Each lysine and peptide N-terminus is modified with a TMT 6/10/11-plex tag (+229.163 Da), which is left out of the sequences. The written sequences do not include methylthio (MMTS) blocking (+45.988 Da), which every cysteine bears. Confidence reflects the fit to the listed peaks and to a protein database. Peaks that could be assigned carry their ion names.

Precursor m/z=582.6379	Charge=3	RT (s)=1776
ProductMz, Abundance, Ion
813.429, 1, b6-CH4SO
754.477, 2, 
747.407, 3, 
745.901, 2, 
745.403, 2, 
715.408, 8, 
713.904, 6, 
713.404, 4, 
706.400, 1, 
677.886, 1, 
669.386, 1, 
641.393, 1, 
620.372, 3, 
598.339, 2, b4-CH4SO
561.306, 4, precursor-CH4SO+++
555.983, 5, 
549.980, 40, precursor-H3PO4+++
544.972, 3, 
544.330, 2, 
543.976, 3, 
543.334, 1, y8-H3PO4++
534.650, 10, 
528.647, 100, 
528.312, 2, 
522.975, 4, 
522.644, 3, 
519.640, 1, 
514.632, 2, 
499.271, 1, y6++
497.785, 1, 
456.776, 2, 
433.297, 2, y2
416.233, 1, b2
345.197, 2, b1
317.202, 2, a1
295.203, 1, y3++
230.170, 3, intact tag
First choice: DAM[Oxidation]VSQLS[Phospho]RGK
Estimated confidence: likely
Runners-up: DAM[Oxidation]VS[Phospho]QLSRGK [long shot]
The doubt is over which residue is modified.
Protein match: Myosin-4 (Myh4, Q5SX39) | Protein positions: 1299-1309 | Organism: Mus musculus

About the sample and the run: The origin of the sample is Mus musculus. Sample conditions: strain: C57BL/6J; material: quadriceps muscle; extract: TiO2 phosphopeptide enrichment (acetyl-lysine flow-through); sex: male; mixed groups: young, aged, aged + Corylin, pooled reference. The digesting enzyme was trypsin. Data were collected on Orbitrap Fusion Lumos.